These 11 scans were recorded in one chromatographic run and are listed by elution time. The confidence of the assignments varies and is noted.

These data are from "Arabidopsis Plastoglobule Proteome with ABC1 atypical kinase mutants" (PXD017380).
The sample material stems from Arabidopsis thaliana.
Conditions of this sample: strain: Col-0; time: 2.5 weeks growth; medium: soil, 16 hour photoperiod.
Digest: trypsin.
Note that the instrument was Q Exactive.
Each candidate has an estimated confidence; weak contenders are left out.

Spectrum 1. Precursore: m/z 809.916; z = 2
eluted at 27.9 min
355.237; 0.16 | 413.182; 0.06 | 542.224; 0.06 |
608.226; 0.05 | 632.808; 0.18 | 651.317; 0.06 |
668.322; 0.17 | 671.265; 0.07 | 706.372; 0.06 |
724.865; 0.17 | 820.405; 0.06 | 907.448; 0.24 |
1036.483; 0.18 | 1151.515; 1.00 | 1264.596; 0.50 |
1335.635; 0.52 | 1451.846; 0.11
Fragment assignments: 706.372 y6; 820.405 y7; 907.448 y8; 1036.483 y9; 1151.515 y10; 1264.596 y11; 632.808 y11++; 1335.635 y12; 668.322 y12++; 724.865 y13++; 355.237 b4
Ranking:
1) GILAIDESNATC[+57.0215]GK[+14.0157]R | 80%
2) GILAIDESNATC[+57.0215]GKR[+14.0157] | 5%
These differ only in where the modification sits.
Neutral mass: 1617.817 Da

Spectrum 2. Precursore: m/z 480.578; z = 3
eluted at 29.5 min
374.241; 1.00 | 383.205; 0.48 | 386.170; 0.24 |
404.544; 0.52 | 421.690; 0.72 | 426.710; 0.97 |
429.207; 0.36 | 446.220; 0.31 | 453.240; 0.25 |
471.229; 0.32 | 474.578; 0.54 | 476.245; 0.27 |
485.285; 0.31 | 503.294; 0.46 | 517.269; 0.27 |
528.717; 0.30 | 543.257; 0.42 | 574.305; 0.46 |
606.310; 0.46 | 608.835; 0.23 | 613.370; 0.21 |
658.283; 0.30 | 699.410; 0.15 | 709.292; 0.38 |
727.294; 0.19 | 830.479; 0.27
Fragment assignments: 503.294 y4; 426.710 y7++; 476.245 y8++; 606.310 y10++; 727.294 b6; 485.285 y4-H2O; 574.305 y10-CH4SO++; 471.229 b4-H2O; 709.292 b6-H2O; 474.578 precursor-H2O+++
Ranking:
1) EVIM[+15.9949]VDPLEAKR + an aluminium ion in place of three protons (+23.958 Da) (site open) | 40%
Neutral mass: 1438.712 Da

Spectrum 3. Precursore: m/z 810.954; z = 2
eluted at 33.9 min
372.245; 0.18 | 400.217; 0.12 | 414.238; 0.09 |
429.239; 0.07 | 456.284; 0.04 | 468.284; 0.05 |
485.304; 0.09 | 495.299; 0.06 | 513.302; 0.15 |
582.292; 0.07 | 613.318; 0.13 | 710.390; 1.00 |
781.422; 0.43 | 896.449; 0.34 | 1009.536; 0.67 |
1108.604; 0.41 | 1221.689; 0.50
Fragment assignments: 429.239 y5; 710.390 y8; 781.422 y9; 896.449 y10; 1009.536 y11; 1108.604 y12; 1221.689 y13; 400.217 b5; 513.302 b6; 495.299 b6-H2O
Ranking:
1) GVSGVLVLDAPPSGPAGK | 90%
Modified residues: none | Neutral mass: 1619.893 Da | Stretches of unproven order: G1-V5, P11-S13, G14-K18

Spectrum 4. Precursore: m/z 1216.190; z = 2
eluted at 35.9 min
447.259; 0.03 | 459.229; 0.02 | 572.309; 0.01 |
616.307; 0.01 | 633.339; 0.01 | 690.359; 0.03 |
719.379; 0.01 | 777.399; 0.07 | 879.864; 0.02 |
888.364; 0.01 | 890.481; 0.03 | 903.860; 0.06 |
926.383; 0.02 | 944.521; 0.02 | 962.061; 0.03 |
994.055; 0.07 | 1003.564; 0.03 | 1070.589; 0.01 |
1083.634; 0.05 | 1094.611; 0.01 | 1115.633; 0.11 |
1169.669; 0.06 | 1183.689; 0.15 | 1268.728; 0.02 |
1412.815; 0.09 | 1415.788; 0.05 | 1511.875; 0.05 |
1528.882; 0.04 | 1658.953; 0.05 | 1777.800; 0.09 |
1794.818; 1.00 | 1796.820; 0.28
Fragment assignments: 1412.815 y14; 1511.875 y15; 1658.953 y16; 1115.633 y21++; 1083.634 y21-CH4SO++; 1183.689 precursor-CH4SO++
Ranking:
1) SIPTIM[+15.9949]IFVGGEKKDTIIGAVPK via the M+1 peak | 55%
Neutral mass: 2430.365 Da (M+1 peak)

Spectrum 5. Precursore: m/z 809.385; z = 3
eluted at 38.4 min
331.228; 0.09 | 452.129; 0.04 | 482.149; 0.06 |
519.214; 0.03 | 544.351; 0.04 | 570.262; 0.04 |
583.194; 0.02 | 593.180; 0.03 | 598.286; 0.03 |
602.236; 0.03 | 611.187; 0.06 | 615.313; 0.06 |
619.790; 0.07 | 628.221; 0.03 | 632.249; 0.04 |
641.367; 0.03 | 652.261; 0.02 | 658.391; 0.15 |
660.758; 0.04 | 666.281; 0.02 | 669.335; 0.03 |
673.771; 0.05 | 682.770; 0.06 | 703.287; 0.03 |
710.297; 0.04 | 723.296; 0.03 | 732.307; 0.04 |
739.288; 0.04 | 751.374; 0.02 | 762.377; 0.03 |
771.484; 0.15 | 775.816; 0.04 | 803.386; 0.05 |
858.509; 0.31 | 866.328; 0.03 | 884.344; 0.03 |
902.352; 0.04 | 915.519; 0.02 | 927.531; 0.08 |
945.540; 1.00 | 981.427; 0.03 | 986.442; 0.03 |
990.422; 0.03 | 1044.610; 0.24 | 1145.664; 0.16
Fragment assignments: 544.351 y5; 658.391 y6; 858.509 y8; 945.540 y9; 1044.610 y10; 1145.664 y11; 482.149 b5; 611.187 b6; 739.288 b7; 902.352 b8; 641.367 y6-NH3; 927.531 y9-H2O; 593.180 b6-H2O; 884.344 b8-H2O; 632.249 b11-H2O++; 682.770 b12-H2O++; 732.307 b13-H2O++; 775.816 b14-H2O++; 990.422 b18-NH3++; 583.194 a6; 803.386 precursor-H2O+++
Ranking:
1) SSPDAEKYYSETVSSLNNVLAK and an aluminium ion in place of three protons (+23.958 Da), position not fixed by the fragments | 90%
Neutral mass: 2425.133 Da

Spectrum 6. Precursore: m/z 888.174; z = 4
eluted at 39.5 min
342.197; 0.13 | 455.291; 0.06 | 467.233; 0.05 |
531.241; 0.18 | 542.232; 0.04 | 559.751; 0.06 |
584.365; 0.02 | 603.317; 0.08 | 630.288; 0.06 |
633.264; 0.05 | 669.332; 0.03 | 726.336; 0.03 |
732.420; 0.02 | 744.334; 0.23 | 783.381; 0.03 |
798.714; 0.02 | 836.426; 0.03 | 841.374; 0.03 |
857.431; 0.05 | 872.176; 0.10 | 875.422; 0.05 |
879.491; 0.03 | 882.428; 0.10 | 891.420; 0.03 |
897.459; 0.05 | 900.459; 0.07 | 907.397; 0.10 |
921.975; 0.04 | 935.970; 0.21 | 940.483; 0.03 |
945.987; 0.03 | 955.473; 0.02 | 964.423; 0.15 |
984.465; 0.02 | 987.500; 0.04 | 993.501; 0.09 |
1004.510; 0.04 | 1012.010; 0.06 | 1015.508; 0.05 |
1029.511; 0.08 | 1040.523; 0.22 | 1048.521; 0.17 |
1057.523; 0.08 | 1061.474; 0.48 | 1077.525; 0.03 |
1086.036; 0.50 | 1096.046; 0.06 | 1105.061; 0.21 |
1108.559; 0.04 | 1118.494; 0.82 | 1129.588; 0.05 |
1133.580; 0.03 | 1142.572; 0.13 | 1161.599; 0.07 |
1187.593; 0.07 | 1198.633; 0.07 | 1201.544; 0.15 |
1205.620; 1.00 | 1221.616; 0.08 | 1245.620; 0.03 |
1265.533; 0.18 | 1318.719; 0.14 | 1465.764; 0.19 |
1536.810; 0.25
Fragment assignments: 467.233 y3; 630.288 y4; 744.334 y5; 907.397 y6; 964.423 y7; 1061.474 y8; 531.241 y8++; 1118.494 y9; 559.751 y9++; 1265.533 y10; 633.264 y10++; 669.332 b5; 726.336 b6; 841.374 b7; 900.459 b15++; 935.970 b16++; 1057.523 b18++; 1086.036 b19++; 1142.572 b20++; 1048.521 b18-H2O++; 1077.525 b19-NH3++; 1133.580 b20-H2O++
Ranking:
1) VYDKYGDYIGIRNLEAWGGLM[+15.9949]GPGYNYYER via the M+1 peak | 99%
Modified residues: oxidation on M21 | Neutral mass: 3548.667 Da (M+1 peak) | Stretches of unproven order: V1-Y5, Y8-E15, W17-G18, Y28-R30

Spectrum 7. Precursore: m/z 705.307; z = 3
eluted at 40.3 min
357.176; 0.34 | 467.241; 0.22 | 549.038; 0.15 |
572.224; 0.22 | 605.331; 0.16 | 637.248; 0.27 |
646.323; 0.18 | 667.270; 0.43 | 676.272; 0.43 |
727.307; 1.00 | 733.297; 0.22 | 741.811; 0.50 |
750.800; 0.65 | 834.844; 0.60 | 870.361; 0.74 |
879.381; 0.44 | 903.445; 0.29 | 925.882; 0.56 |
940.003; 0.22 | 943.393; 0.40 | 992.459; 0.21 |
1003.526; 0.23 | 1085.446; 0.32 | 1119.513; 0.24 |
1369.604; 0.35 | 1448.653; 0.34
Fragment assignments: no ion series assigned
Ranking: no confident match
Neutral mass: 2112.899 Da

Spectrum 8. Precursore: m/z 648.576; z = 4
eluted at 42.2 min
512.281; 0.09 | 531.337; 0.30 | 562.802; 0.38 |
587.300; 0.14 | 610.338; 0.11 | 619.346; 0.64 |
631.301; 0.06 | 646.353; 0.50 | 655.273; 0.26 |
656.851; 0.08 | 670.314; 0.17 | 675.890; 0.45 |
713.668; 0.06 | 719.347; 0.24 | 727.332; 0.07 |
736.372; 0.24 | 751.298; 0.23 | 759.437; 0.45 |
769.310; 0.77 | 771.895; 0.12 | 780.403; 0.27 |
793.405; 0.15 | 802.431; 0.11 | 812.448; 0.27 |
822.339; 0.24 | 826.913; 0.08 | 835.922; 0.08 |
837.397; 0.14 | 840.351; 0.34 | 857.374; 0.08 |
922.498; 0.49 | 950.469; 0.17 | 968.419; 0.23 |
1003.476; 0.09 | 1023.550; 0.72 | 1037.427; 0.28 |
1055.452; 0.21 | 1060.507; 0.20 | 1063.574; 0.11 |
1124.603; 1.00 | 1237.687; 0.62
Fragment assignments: 531.337 y4; 646.353 y5; 759.437 y6; 922.498 y7; 1023.550 y8; 512.281 y8++; 1124.603 y9; 562.802 y9++; 1237.687 y10; 619.346 y10++; 675.890 y11++; 812.448 y13++; 655.273 b6; 769.310 b7; 840.351 b8; 968.419 b9; 1055.452 b10; 610.338 y10-H2O++; 751.298 b7-H2O; 822.339 b8-H2O; 1037.427 b10-H2O
Ranking:
1) FSLPADNAQSWLLTTYLDKDIR with an aluminium ion in place of three protons (+23.958 Da); the site is not settled | 90%
Neutral mass: 2590.275 Da

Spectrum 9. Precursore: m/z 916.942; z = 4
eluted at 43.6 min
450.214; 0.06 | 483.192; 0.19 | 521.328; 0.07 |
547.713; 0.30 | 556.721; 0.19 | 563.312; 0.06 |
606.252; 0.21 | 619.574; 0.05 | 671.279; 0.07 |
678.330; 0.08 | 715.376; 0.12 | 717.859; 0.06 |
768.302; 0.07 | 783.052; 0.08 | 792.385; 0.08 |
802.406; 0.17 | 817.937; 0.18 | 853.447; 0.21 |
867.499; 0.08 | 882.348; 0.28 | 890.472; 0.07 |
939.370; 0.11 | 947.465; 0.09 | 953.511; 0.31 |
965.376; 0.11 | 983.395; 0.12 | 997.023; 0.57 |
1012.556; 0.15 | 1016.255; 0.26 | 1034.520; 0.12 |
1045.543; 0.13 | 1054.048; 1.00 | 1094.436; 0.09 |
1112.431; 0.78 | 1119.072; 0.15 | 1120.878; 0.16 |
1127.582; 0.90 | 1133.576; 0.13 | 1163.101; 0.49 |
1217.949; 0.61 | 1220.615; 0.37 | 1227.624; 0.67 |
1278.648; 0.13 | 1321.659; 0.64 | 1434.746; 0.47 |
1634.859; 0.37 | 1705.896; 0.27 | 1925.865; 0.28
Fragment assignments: 450.214 y4; 563.312 y5; 678.330 y6; 792.385 y7; 1034.520 y9; 1133.576 y10; 1220.615 y11; 1321.659 y12; 1434.746 y13; 1634.859 y15; 817.937 y15++; 1705.896 y16; 853.447 y16++; 953.511 y18++; 997.023 y19++; 1054.048 y20++; 1127.582 y21++; 1163.101 y22++; 1227.624 y23++; 768.302 b7; 882.348 b8; 983.395 b9; 1112.431 b10; 1045.543 y20-NH3++; 1119.072 y21-NH3++; 965.376 b9-H2O; 1094.436 b10-H2O
Ranking:
1) LSTSPEENTEVEAFNSSLASLITSVNKNDIESSK with an aluminium ion in place of three protons (+23.958 Da) (unlocalised) | 90%
Neutral mass: 3663.739 Da

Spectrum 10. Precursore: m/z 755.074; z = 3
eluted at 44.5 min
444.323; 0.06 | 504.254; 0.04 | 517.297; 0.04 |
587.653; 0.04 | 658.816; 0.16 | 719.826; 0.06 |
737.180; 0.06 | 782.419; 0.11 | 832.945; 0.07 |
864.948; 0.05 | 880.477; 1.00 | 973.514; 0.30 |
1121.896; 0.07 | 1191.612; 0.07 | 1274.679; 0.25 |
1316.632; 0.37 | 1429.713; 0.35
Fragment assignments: 444.323 y4; 782.419 y14++; 880.477 y16++; 973.514 y17++; 504.254 b4
Ranking:
1) GFIWPVAAYREFLN[-17.0265]GDLIAK | 30%
Neutral mass: 2262.200 Da

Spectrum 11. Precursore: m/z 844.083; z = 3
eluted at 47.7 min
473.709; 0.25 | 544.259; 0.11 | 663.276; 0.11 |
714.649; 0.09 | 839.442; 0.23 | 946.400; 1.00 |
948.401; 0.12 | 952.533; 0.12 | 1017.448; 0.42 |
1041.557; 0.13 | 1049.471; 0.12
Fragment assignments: 663.276 y5; 946.400 y7; 473.709 y7++; 1017.448 y8; 544.259 b5; 839.442 b8; 952.533 b9
Ranking:
1) VLESDVPVLVEFWAPWC[+57.0215]GPC[+57.0215]R[+14.0157] | 40%
Neutral mass: 2529.227 Da